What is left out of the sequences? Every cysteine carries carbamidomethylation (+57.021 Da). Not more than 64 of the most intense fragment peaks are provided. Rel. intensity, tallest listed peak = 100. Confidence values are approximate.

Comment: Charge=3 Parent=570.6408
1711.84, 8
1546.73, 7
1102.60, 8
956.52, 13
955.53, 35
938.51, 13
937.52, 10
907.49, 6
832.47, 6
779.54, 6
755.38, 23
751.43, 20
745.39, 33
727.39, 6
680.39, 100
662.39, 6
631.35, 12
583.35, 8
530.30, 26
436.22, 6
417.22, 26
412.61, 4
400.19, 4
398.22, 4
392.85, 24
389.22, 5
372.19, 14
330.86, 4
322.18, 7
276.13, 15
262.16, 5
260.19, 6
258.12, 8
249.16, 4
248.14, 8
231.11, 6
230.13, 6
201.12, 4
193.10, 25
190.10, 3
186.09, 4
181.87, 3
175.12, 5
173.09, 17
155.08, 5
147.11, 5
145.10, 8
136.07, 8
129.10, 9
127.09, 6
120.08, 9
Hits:
1. ATNALHFPLNTLNQR	99%
Mods: none
Formula: C75H120N24O22
Monoisotopic mass: 1708.9009 Da
Bond coverage: 8 of 14
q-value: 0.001
Observed mass: 1708.901 Da
Annotation: 120.08 imm. F; 145.10 a2; 155.08 b2-H2O; 173.09 b2; 175.12 y1; 322.18 int(ALH); 398.22 int(LHF); 400.19 y3-NH3; 417.22 y3; 530.30 y4; 631.35 y5; 727.39 y6-H2O; 745.39 y6; 755.38 b7; 937.52 y8-H2O; 955.53 y8; 1102.60 y9
Another precursor seems to contribute: QFIAPPPELK (2+), giving 147.11 y1; 260.19 y2; 276.13 b2; 389.22 b3; 583.35 y5; 680.39 y6; 751.43 y7

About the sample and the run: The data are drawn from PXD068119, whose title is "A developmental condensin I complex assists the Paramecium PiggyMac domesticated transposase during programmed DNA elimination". Biological source: Paramecium tetraurelia. The study asks how the Paramecium PiggyMac (Pgm) domesticated transposase and its PgmL partners are targeted during programmed DNA elimination. Proximity labelling proteomes of Pgm and PgmL4a revealed condensin I subunits, and immunoprecipitations of a developmental condensin tested its physical links to the cleavage machinery. Protein cleavage by trypsin. Data were collected on timsTOF Pro 2.